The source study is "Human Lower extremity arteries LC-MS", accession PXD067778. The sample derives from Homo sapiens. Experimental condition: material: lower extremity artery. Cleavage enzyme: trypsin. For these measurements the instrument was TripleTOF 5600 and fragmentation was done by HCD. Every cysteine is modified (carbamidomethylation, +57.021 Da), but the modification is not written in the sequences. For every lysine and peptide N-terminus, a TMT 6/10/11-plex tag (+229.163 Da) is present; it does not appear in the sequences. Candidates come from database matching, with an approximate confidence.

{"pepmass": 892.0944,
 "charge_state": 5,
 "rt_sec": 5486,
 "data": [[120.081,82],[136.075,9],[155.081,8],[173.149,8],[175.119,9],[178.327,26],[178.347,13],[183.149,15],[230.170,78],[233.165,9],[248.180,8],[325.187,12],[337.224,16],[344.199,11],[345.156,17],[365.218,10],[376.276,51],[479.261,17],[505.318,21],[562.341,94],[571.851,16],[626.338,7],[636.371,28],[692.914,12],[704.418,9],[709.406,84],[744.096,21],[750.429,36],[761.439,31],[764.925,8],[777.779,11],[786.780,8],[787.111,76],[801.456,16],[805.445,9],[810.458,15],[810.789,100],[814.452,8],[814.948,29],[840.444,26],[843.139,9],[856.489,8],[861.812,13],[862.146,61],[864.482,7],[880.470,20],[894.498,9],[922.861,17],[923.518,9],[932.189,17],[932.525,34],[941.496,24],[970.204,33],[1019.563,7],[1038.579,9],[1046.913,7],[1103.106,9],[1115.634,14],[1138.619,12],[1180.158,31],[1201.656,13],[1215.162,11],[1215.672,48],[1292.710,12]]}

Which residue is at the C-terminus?
Lysine (K).

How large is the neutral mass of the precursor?
4455.436 Da, i.e. (m/z − 1.00728) × 5.

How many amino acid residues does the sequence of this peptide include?
Its length is 31 residues.

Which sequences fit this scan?
VNVKNEEIDEMIKEAPGPINFTVFLTMFGEK, probability 0.99

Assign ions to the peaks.
810.79 is b_15+++ | 562.34 is y_3 | 709.41 is y_4 | 120.08 is imm(F) | 230.17 is tag ion | 787.11 is b_14+++ | 862.15 is b_17+++ | 376.28 is y_1 | 1215.67 is b_15++ | 750.43 is b_9++ | 932.53 is b_19+++ 13C | 970.20 is b_20+++ | 1180.16 is b_14++ | 814.95 is b_10++ | 636.37 is b_7++ | 840.44 is y_5 | 941.50 is y_6 | 505.32 is y_2 | 744.10 is b_13+++ | 880.47 is b_11++ | 479.26 is internal PGPIN | 932.19 is b_19+++ | 571.85 is b_6++ | 1115.63 is b_13++ | 1201.66 is y_8 | 1292.71 is b_17++ | 325.19 is internal PIN | 692.91 is b_8++ | 365.22 is internal PGPI | 894.50 is b_18+++ | 843.14 is b_16+++ | 155.08 is internal PG

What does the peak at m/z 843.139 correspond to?
The ion observed at m/z 843.139 is b_16+++. It represents the first 16 residues (VNVKNEEIDEMIKEAP), charge 3+.

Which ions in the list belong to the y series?
y1, y2, y3, y4, y5, y6 and y8.

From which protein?
Myosin regulatory light chain 2, ventricular/cardiac muscle isoform (MYL2, P10916), residues 59 to 89.

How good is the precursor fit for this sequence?
That is an error of +2.5 ppm, since the calculated m/z is 892.0922.